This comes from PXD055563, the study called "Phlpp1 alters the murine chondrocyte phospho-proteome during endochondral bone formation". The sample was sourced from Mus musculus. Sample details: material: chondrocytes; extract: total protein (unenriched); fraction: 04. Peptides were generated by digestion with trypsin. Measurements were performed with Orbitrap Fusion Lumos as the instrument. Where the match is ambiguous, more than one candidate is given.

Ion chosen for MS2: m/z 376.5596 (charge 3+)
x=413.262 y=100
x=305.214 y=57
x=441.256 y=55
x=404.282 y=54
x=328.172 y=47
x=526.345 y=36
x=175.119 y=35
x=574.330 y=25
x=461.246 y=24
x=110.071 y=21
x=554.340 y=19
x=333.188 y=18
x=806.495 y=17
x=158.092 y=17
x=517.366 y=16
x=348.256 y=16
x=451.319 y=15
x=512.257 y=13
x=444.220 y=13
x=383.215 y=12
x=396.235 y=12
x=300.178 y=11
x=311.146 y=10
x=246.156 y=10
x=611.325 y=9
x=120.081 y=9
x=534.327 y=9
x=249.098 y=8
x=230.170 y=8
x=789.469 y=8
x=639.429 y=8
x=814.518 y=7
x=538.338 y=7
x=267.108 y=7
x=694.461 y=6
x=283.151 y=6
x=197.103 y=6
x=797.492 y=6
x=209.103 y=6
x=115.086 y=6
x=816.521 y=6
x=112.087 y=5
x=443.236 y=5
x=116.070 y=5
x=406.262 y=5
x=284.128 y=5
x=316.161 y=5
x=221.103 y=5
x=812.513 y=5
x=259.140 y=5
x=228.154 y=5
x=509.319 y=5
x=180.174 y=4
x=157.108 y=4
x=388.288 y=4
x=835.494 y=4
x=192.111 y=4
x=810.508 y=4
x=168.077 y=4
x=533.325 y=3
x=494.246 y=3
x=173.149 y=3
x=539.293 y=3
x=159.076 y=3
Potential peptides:
1) RGNLLLQGTR	99%
Modified residues: none; Elemental formula: C47H86N18O14; Calculated mass: 1126.6571 Da; Intensity explained: 50%; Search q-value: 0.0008; From protein: Chondroitin sulfate proteoglycan 4 (Cspg4, Q8VHY0); Location: 836-845
Labelled peaks:
  413.26 a4
  441.26 b4
  328.17 b3
  526.35 a5
  175.12 y1
  574.33 y5
  461.25 y4
  554.34 b5
  333.19 y3
  158.09 y1-NH3
  444.22 y4-NH3
  300.18 a3
  311.15 b3-NH3
  197.10 b2-NH3
  112.09 imm(R-NH3)
  443.24 y4-H2O
  316.16 y3-NH3
  259.14 y2-NH3
  157.11 y1-H2O